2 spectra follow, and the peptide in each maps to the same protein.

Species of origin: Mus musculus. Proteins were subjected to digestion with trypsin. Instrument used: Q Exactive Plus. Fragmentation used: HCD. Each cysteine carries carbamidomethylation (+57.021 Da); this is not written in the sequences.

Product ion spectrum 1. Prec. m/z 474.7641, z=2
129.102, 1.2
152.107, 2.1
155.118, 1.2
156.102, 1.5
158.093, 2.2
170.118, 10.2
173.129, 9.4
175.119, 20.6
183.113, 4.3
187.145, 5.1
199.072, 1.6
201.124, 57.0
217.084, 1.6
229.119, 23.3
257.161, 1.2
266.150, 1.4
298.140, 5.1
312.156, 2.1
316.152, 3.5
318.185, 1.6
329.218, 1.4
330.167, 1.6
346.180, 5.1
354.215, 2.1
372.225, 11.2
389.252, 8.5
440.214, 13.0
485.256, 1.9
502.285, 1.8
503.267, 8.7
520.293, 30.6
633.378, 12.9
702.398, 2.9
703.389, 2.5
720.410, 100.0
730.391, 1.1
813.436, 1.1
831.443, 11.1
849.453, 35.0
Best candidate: VESIMK(hib)R
Certainty: very likely, 90%
Ions assigned: 175.119 y_1, 389.252 y_2, 520.293 y_3, 633.378 y_4, 720.410 y_5, 849.453 y_6, 229.119 b_2, 316.152 b_3, 158.093 y_1-NH3, 372.225 y_2-NH3, 502.285 y_3-H2O, 503.267 y_3-NH3, 702.398 y_5-H2O, 703.389 y_5-NH3, 831.443 y_6-H2O, 298.140 b_3-H2O, 201.124 a_2, 199.072 ES-H2O internal, 217.084 ES internal, 312.156 ESI-H2O internal, 318.185 MK(hib)-CO internal, 330.167 ESI internal, 346.180 MK(hib) internal

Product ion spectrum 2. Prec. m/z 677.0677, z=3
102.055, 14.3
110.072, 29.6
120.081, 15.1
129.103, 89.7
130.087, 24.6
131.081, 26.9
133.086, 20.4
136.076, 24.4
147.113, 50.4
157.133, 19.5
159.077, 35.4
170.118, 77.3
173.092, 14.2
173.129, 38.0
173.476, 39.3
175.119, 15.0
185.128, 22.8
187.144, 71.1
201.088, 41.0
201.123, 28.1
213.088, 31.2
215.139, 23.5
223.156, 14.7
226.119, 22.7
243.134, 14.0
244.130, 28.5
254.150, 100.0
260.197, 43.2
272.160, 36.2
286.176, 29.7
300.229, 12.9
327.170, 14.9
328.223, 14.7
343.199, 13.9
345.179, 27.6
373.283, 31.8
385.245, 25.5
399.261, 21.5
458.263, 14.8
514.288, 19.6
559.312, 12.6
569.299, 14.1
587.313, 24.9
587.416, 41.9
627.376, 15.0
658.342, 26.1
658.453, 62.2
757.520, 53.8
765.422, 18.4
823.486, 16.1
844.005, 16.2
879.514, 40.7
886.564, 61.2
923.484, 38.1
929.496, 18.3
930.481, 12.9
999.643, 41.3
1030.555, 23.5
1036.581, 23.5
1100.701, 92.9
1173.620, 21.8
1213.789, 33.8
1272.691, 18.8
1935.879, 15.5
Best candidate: ASLAETDKITLEVAK(hib)LIK
Certainty: very likely, 90%
Ions assigned: 147.113 y_1, 260.197 y_2, 373.283 y_3, 187.144 y_3++, 587.416 y_4, 658.453 y_5, 757.520 y_6, 886.564 y_7, 999.643 y_8, 1100.701 y_9, 1213.789 y_10, 844.005 y_14++, 879.514 y_15++, 159.077 b_2, 272.160 b_3, 343.199 b_4, 929.496 b_9, 1030.555 b_10, 1272.691 b_12, 129.103 y_1-H2O, 130.087 y_1-NH3, 254.150 b_3-H2O, 131.081 a_2, 157.133 LA-CO internal, 173.092 AE-CO internal, 173.129 SL-CO internal, 185.128 LA internal, 201.088 AE internal, 201.123 SL internal, 215.139 IT internal, 243.134 LE internal, 244.130 DK internal, 286.176 AK(hib) internal, 300.229 K(hib)L-CO internal, 327.170 TDK-H2O internal, 328.223 K(hib)L internal, 345.179 TDK internal, 385.245 VAK(hib) internal, 399.261 AK(hib)L internal, 458.263 TDKI internal, 514.288 EVAK(hib) internal, 102.055 immonium E

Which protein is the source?
V-type proton ATPase catalytic subunit A (Atp6v1a, P50516).

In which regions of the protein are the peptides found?
VESIMKR (302-308), ASLAETDKITLEVAKLIK (499-516).

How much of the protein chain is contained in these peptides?
In residues: 25 of 617, or 4%.